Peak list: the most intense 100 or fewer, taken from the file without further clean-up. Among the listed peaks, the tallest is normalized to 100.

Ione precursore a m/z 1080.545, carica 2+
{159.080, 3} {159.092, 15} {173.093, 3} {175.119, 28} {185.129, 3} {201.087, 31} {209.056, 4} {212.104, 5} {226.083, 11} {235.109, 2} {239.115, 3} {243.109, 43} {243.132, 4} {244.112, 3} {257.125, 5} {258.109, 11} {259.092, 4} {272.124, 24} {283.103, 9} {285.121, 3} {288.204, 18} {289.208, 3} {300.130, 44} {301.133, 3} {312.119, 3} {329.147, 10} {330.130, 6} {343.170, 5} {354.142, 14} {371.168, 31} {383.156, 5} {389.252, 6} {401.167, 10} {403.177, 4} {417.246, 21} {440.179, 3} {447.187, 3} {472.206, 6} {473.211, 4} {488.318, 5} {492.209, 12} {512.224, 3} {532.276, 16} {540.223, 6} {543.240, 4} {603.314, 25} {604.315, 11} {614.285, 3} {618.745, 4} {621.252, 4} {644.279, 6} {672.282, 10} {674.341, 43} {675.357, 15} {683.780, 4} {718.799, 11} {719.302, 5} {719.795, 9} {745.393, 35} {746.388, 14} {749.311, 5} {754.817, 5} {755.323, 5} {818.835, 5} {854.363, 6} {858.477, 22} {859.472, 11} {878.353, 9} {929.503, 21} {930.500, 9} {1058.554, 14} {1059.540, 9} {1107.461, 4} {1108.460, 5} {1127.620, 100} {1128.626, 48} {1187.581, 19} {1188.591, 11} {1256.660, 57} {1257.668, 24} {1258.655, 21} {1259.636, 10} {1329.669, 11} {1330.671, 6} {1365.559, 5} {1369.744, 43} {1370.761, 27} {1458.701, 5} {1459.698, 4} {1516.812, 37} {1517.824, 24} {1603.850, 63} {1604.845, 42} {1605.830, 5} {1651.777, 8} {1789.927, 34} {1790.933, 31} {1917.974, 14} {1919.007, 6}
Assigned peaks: 175.12 [y1+], 389.25 [y3+], 488.32 [y4+], 1127.62 [y9+], 1256.66 [y10+], 1369.74 [y11+], 1516.81 [y12+], 1603.85 [y13+], 1789.93 [y14+], 1917.97 [y16+], 243.11 [b2+], 300.13 [b3+], 371.17 [b4+], 644.28 [b6+], 226.08 [b2-NH3+], 283.10 [b3-NH3+], 354.14 [b4-NH3+], 540.22 [b5-NH3+], 343.17 [a4+], 212.10 [internal-PN], 235.11 [internal-SF], 243.13 [internal-IE], 257.13 [internal-QGA], 159.09 [immonium W], 244.11 [b2+ isotope], 301.13 [b3+ isotope], 1128.63 [y9+ isotope], 1257.67 [y10+ isotope], 1517.82 [y12+ isotope], 1604.85 [y13+ isotope], 1790.93 [y14+ isotope]
Peptide matches: {"NQGAWSFIEPNIEWVLTR": "98%"}
Elemental formula: C100H146N26O28 | Share of listed intensity explained: 53% | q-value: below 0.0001 | Neutral mass: 2159.075 Da
Likely also present: AGEAYEGAESAAEEAAEAAEAAEEALAAADELR/3 at m/z 1079.48, with 258.11 [b3+], 288.20 [y2+], 329.15 [b4+], 417.25 [y3+], 492.21 [b5+], 532.28 [y4+], 603.31 [y5+], 621.25 [b6+], 749.31 [b8+], 878.35 [b9+], 929.50 [y9+], 1058.55 [y10+], 1107.46 [b12+], 1329.67 [y13+], 1458.70 [y14+]

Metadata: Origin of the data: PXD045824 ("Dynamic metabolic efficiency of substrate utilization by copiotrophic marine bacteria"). Species listed for the study: Alteromonas macleodii and Ruegeria pomeroyi DSS-3. Recorded for this sample: strain: DSS-3; material: cells; medium: acetate. The protease used was trypsin. Data were collected on Orbitrap Fusion.